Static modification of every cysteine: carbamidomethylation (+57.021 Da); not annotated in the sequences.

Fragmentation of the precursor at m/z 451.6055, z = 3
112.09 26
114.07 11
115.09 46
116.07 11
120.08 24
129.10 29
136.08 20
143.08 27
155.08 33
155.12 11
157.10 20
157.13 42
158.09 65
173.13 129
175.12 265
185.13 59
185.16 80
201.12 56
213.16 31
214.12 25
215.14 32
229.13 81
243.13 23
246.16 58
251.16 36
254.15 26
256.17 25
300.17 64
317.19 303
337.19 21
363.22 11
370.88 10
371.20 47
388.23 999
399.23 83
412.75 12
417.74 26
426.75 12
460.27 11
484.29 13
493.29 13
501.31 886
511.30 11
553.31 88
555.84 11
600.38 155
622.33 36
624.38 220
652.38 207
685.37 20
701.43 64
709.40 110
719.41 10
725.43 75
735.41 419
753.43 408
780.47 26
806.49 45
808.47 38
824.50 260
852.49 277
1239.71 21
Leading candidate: AIVVGAGAGGVAIAAR
ID confidence: moderate, 70%
Next best: AIVVGAGAGGVIAAAR, very low, 20%
Precursor neutral mass: 1351.795 Da
Assigned peaks, taking the likeliest candidate:
112.09 26 imm(R-NH3)
114.07 11 ?
115.09 46 internal AA-CO
116.07 11 ?
120.08 24 ?
129.10 29 internal VG-CO
136.08 20 ?
143.08 27 internal AA
155.08 33 ?
155.12 11 ?
157.10 20 internal VG
157.13 42 a2+
158.09 65 y1-NH3+
173.13 129 ?
175.12 265 y1+
185.13 59 b2+
185.16 80 internal IV-CO
201.12 56 ?
213.16 31 internal IV
214.12 25 internal GGV
215.14 32 ?
229.13 81 y2-NH3+
243.13 23 ?
246.16 58 y2+
251.16 36 y5++
254.15 26 ?
256.17 25 internal VVG
300.17 64 y3-NH3+
317.19 303 y3+
337.19 21 ?
363.22 11 ?
370.88 10 ?
371.20 47 ?
388.23 999 ?
399.23 83 ?
412.75 12 ?
417.74 26 ?
426.75 12 ?
460.27 11 ?
484.29 13 y5-NH3+
493.29 13 ?
501.31 886 y5+
511.30 11 ?
553.31 88 ?
555.84 11 ?
600.38 155 y6+
622.33 36 ?
624.38 220 ?
652.38 207 ?
685.37 20 ?
701.43 64 ?
709.40 110 ?
719.41 10 ?
725.43 75 a10+
735.41 419 b10-H2O+
753.43 408 b10+
780.47 26 ?
806.49 45 ?
808.47 38 ?
824.50 260 a11+
852.49 277 b11+
1239.71 21 ?

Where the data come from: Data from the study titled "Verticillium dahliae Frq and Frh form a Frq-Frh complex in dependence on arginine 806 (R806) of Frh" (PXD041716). Taxon: Verticillium dahliae JR2. Sample conditions: strain: JR2; material: mycelium; medium: simulated xylem medium; time: 2 days; extract: GFP pull-down eluate. The digesting enzyme was trypsin. Analysis was carried out on Q Exactive HF. The software merged each recognised isotope cluster into one peak at charge 1.